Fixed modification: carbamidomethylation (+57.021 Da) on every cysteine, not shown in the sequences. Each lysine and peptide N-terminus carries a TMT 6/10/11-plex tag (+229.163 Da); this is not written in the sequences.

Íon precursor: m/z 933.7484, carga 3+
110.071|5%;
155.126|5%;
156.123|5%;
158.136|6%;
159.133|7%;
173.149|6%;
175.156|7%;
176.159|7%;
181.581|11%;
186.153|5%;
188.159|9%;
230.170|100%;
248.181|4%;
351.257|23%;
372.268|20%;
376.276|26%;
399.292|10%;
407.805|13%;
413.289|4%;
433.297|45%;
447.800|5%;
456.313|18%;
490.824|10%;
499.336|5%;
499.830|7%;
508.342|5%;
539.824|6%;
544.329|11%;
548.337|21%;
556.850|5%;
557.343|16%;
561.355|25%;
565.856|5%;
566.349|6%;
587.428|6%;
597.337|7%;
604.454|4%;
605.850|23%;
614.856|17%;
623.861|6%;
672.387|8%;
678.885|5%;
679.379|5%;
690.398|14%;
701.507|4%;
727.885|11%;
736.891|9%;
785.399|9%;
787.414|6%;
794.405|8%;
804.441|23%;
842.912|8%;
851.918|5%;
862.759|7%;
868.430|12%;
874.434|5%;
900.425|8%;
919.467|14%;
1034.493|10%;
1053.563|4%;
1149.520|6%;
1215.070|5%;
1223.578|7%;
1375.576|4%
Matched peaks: 376.28 (y1) | 433.30 (y2) | 561.36 (y3) | 690.40 (y4) | 804.44 (y5) | 919.47 (y6) | 1034.49 (y7) | 1149.52 (y8) | 587.43 (b1) | 372.27 (b2^2) | 544.33 (y3-NH3) | 672.39 (y4-H2O) | 787.41 (y5-NH3) | 1375.58 (y10-H2O) | 413.29 (b3-NH3^2) | 456.31 (b4-H3PO4^2) | 230.17 (whole tag)
Match: KRVS[+79.9663]S[+79.9663]DDEDDDDNEQGK (firm, 99%)
Modifications: phosphorylation on S4 and phosphorylation on S5
Chemical formula: C98[13C]12H180N27[15N]3O50P2
Calculated mass: 2798.2253 Da
Intensity explained: 47%
Cleavages seen: 10 of 16
Source protein: Translocation protein SEC63, putative (PF3D7_1318800, Q8IEC8)
Taxon: Plasmodium falciparum
Precursor neutral mass: 2798.223 Da

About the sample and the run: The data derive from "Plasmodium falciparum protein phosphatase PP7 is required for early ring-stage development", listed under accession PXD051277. The biological material was derived from Plasmodium falciparum 3D7. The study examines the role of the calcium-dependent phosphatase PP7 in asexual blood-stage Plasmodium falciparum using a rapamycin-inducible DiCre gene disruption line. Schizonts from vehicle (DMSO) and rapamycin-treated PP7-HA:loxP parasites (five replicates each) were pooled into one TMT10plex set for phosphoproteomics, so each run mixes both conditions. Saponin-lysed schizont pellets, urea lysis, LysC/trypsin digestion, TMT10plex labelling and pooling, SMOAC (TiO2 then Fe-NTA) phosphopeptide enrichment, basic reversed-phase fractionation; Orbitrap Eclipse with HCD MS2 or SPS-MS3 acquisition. Sample conditions: strain: 3D7 DiCre PP7-HA:loxP; material: schizonts (saponin-lysed parasite pellet); medium: RPMI 1640 with Albumax II in human erythrocytes; extract: SMOAC phosphopeptide enrichment, basic reversed-phase fractionation; tmt channels: vehicle (DMSO) vs rapamycin-induced PP7 disruption, 5 each; fraction: fraction 4. The digest was prepared with trypsin. These are HCD spectra acquired on Orbitrap Eclipse.